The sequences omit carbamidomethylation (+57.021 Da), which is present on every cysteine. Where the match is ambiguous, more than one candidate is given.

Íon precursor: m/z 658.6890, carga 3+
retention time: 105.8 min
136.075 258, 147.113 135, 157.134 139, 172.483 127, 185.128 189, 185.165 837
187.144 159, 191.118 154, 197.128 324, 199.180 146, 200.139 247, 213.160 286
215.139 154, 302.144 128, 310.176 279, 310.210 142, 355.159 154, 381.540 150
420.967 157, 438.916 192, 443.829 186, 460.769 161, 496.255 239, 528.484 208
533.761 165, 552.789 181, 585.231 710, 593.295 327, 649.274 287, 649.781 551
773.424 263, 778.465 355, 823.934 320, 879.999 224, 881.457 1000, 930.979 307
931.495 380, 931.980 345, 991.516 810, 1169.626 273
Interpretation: IVDTIDIVRDAVAPGEYK (confidence 90%)
Molecular formula: C88H144N22O29 | Calculated monoisotopic mass: 1973.0470 Da | Explained intensity: 34% | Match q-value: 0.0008 | Species: Mus musculus | Observed mass: 1973.045 Da | Order not shown by the fragments: I5-A13, P14-E16
Labelled peaks: 136.075: imm. Y, 147.113: y1, 185.165: a2, 213.160: b2, 310.176: y2, 593.295: y5, 773.424: y14(2+), 823.934: y15(2+), 881.457: y16(2+), 930.979: y17(2+)

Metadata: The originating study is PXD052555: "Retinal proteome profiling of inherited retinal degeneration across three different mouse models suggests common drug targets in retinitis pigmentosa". Sample organism: Mus musculus. Experimental condition: material: retina; genotype: wild type; health: healthy; time: postnatal day 38; setting: dark rearing to postnatal day 28, then cyclic light rearing for 9 days; sex: male. Protease for the digest: trypsin. Instrument = Q Exactive; fragmentation = HCD.